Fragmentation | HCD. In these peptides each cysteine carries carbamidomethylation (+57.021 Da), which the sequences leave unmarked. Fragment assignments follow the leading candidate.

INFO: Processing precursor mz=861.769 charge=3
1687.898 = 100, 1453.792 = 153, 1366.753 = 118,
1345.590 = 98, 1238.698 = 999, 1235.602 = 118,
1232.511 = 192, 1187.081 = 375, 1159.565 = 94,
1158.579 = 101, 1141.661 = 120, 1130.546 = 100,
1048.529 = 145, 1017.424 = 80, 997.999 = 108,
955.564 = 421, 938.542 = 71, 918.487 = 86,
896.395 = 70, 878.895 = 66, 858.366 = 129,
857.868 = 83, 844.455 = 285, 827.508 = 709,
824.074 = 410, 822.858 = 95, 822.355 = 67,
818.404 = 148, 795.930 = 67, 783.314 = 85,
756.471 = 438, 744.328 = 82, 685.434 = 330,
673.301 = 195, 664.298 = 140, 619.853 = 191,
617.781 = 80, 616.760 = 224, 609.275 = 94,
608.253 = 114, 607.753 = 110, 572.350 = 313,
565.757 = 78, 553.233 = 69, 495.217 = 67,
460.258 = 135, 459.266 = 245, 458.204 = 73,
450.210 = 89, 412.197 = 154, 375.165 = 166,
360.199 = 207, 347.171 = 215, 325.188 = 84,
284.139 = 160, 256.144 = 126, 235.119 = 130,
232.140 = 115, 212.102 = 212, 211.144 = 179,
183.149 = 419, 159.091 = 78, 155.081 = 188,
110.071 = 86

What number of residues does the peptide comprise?
It contains 23 residues.

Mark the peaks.
110.071 -> Imm-H; 155.081 -> internal-PG; 159.091 -> Imm-W; 183.149 -> a2+; 211.144 -> b2+; 212.102 -> internal-PGG; 232.140 -> y2+; 235.119 -> internal-PH; 256.144 -> internal-PW-CO; 284.139 -> internal-PW; 325.188 -> b4+; 360.199 -> y3+; 375.165 -> internal-PGGY; 412.197 -> internal-QPW; 450.210 -> internal-PHSQ; 459.266 -> y4+; 565.757 -> b10++; 572.350 -> y5+; 609.275 -> b11++; 619.853 -> y11++; 664.298 -> b12-H2O++; 673.301 -> b12++; 685.434 -> y6+; 756.471 -> y7+; 795.930 -> y14++; 824.074 -> y22+++; 827.508 -> y8+; 844.455 -> y15++; 878.895 -> b15++; 896.395 -> b8+; 938.542 -> y9-NH3+; 955.564 -> y9+; 997.999 -> y17++; 1048.529 -> y18++; 1158.579 -> y20++; 1187.081 -> y21++; 1235.602 -> y22++; 1238.698 -> y11+; 1345.590 -> b12+; 1366.753 -> y12+; 1453.792 -> y13+; 1687.898 -> y15+

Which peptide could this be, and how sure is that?
LPGGYTCFPHSQPWQAALLVQGR
P(correct): 0.99